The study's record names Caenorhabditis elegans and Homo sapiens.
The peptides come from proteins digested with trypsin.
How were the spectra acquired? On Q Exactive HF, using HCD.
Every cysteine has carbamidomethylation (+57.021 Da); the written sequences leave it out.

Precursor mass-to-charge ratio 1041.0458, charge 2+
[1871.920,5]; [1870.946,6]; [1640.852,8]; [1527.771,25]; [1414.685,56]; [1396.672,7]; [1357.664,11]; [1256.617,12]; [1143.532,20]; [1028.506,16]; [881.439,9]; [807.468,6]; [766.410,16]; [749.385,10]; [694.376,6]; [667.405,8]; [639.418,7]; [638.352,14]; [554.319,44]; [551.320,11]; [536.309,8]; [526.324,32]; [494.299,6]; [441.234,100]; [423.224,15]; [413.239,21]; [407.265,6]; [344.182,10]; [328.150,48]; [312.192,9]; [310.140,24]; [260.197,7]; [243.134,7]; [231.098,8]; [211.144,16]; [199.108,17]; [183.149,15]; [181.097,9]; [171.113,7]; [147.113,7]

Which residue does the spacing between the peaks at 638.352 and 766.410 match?
Gap of 128.058 observed, consistent with residue mass 128.059 for glutamine (Q).

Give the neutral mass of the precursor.
2080.077 Da, the result of (m/z minus 1.00728) times 2.

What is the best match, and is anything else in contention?
#1 IPTELIGTIDFDQSGSFLK 99%

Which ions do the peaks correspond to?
[(147.113, "y1"), (171.113, "internal IG"), (181.097, "internal PT-H2O"), (183.149, "a2"), (199.108, "internal PT"), (211.144, "b2"), (231.098, "internal TE"), (243.134, "internal EL"), (260.197, "y2"), (310.140, "internal PTE-H2O"), (312.192, "b3"), (328.150, "internal PTE"), (344.182, "internal TEL"), (407.265, "y3"), (413.239, "a4"), (423.224, "b4-H2O"), (441.234, "b4"), (494.299, "y4"), (526.324, "a5"), (536.309, "b5-H2O"), (551.320, "y5"), (554.319, "b5"), (638.352, "y6"), (667.405, "b6"), (749.385, "y7-NH3"), (766.410, "y7"), (807.468, "b8-H2O"), (881.439, "y8"), (1028.506, "y9"), (1143.532, "y10"), (1256.617, "y11"), (1357.664, "y12"), (1396.672, "y13-H2O"), (1414.685, "y13"), (1527.771, "y14"), (1640.852, "y15"), (1870.946, "y17")]